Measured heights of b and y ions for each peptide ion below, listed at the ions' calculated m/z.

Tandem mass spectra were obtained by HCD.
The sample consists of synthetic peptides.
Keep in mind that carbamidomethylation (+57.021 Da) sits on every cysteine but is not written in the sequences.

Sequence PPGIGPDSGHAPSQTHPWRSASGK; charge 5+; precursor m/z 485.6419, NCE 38
147.113 19 y1
195.113 10 b2
204.134 12 y2
252.134 9 b3
291.166 11 y3
342.514 2 y9^3+
365.218 11 b4
422.240 19 b5
444.738 68 y8^2+
449.235 7 y5
458.220 15 b10^2+
480.244 12 y13^3+
493.738 10 b11^2+
513.267 7 y9^2+
542.265 3 b12^2+
549.610 4 y15^3+
563.791 8 y10^2+
585.781 4 b13^2+
605.337 6 y6
607.289 4 b18^3+
627.821 4 y11^2+
634.320 18 b7
668.321 12 y19^3+
671.337 22 y12^2+
687.328 10 y20^3+
688.333 2 b20^3+
719.863 29 y13^2+
721.352 5 b8
755.381 13 y14^2+
778.373 14 b9
791.416 21 y7
888.469 100 y8
915.432 4 b10
953.451 3 y18^2+
986.469 9 b11
1025.528 11 y9
1126.575 7 y10
1341.666 3 y12
1438.719 6 y13

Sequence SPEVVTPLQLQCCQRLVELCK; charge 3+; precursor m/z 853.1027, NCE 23
147.113 1 y1
185.092 11 b2
307.143 1 y2
314.135 28 b3
413.203 43 b4
420.228 2 y3
512.271 30 b5
613.319 21 b6
683.325 2 y10^2+
747.355 2 y11^2+
803.897 2 y12^2+
867.926 4 y13^2+
924.468 1 y14^2+
972.994 100 y15^2+
1023.518 93 y16^2+
1073.052 99 y17^2+
1122.587 25 y18^2+
1187.108 14 y19^2+

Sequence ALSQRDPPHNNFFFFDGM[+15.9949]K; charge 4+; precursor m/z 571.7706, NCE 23
147.113 1 y1
185.128 3 b2
294.148 1 y2
307.136 10 y5^2+
336.177 1 b6^2+
351.170 12 y3
380.670 12 y6^2+
410.871 2 b11^3+
454.205 2 y7^2+
459.893 2 b12^3+
466.197 24 y4
501.759 1 b9^2+
508.916 1 b13^3+
558.781 2 b10^2+
613.265 52 y5
615.802 43 b11^2+
671.347 16 b6
689.337 100 b12^2+
700.651 11 y17^3+
738.346 1 y18^3+
760.333 47 y6
762.871 77 b13^2+
807.364 3 y13^2+
836.405 29 b14^2+
907.402 6 y7

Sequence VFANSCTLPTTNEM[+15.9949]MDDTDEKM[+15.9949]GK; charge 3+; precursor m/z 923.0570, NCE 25
204.134 7 y2
247.144 60 b2
318.181 21 b3
351.170 10 y3
432.224 11 b4
479.265 7 y4
519.256 7 b5
608.307 10 y5
723.334 8 y6
788.302 6 y13^2+
824.382 6 y7
893.419 11 b8
937.876 100 y16^2+
994.418 22 y17^2+
1044.942 16 y18^2+
1054.436 7 y9
1124.958 13 y19^2+
1168.474 12 y20^2+
1185.476 7 y10
1225.495 11 y21^2+
1261.014 11 y22^2+

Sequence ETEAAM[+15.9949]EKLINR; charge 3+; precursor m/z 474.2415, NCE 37
175.119 37 y1
231.098 31 b2
289.162 39 y2
322.216 10 y5^2+
386.737 6 y6^2+
402.246 57 y3
460.255 28 y7^2+
495.774 31 y8^2+
515.330 100 y4
531.292 21 y9^2+
595.814 4 y10^2+
643.425 61 y5
772.468 56 y6
919.503 5 y7

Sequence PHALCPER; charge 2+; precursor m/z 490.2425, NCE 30
175.119 10 y1
235.119 65 b2
306.156 7 b3
401.214 6 y3
419.240 2 b4
441.716 90 y7^2+
561.245 14 y4
579.271 2 b5
674.329 35 y5
745.366 100 y6
882.425 11 y7

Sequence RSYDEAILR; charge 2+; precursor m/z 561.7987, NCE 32
175.119 93 y1
244.140 2 b2
288.203 6 y2
361.659 3 b6^2+
401.287 2 y3
407.204 4 b3
472.324 27 y4
522.231 90 b4
601.367 100 y5
651.273 33 b5
716.394 10 y6
722.310 58 b6
835.394 71 b7
879.457 25 y7
948.479 43 b8
966.489 57 y8